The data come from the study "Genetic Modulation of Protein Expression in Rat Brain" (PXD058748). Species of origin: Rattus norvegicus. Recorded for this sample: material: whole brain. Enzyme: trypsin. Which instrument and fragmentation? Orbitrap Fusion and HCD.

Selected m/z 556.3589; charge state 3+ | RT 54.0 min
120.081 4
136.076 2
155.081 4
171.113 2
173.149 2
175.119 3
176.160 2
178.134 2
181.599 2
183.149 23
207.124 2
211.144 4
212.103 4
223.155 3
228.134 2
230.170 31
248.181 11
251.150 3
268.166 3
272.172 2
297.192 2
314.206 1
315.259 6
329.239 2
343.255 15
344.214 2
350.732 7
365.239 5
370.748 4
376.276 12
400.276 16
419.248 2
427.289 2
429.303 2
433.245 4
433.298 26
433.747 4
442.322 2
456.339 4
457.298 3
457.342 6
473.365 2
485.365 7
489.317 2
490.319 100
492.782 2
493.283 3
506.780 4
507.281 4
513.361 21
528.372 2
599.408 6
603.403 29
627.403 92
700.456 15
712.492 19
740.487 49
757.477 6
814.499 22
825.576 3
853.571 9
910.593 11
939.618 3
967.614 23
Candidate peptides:
* [TMT6plex]-LGINLLGGPLGGK[TMT6plex], probability 0.99
Calculated mass: 1666.0547 Da | Bond coverage: 12 of 12 | Protein match: Serine/threonine-protein kinase Nek9 (Nek9, A0A8I6AQL7) | Position in protein: 637-649 | Species: Rattus norvegicus | Precursor neutral mass: 1666.055 Da
Annotated peaks: {"155.081": "internal GP", "171.113": "internal GI", "183.149": "internal PL-CO", "211.144": "internal PL", "212.103": "internal GGP", "228.134": "internal IN", "230.170": "cleaved tag", "268.166": "internal GPL", "315.259": "a(1)", "343.255": "b(1)", "350.732": "y(5)^2", "376.276": "y(1)", "400.276": "b(2)", "433.298": "y(2)", "485.365": "a(3)", "490.319": "y(3)", "513.361": "b(3)", "599.408": "a(4)", "603.403": "y(4)", "627.403": "b(4)", "700.456": "y(5)", "712.492": "a(5)", "740.487": "b(5)", "757.477": "y(6)", "814.499": "y(7)", "825.576": "a(6)", "853.571": "b(6)", "910.593": "b(7)", "939.618": "a(8)", "967.614": "b(8)"}